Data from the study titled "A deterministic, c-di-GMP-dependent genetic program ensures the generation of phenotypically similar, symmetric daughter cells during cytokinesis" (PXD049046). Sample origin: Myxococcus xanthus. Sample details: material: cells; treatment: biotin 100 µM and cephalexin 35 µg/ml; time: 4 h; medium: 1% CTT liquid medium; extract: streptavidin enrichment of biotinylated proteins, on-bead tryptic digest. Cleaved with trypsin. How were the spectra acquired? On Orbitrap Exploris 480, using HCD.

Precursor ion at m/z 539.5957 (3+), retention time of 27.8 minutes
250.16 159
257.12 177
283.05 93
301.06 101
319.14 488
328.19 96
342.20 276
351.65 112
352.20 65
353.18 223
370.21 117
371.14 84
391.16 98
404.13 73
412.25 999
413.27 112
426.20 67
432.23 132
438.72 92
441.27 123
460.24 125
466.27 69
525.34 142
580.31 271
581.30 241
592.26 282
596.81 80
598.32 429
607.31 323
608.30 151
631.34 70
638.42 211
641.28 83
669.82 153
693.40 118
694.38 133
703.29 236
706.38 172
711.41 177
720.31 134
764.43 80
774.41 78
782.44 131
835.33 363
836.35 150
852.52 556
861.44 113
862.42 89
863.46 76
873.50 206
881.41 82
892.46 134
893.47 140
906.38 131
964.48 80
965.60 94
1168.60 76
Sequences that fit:
1. QQLIDLADQC[Carbamidomethyl]LYH, probability 99%
Bond coverage: 9 of 12; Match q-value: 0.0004; Specificity: one end was not made by the enzyme
Peaks accounted for: {"319.14": "y2", "432.23": "y3", "592.26": "y4", "720.31": "y5", "835.33": "y6", "906.38": "y7", "257.12": "b2", "370.21": "b3", "598.32": "b5", "711.41": "b6", "782.44": "b7", "703.29": "y5-NH3", "352.20": "b3-H2O", "353.18": "b3-NH3", "466.27": "b4-NH3", "580.31": "b5-H2O", "581.30": "b5-NH3", "693.40": "b6-H2O", "694.38": "b6-NH3", "764.43": "b7-H2O", "342.20": "LID internal", "404.13": "DQC[Carbamidomethyl] internal"}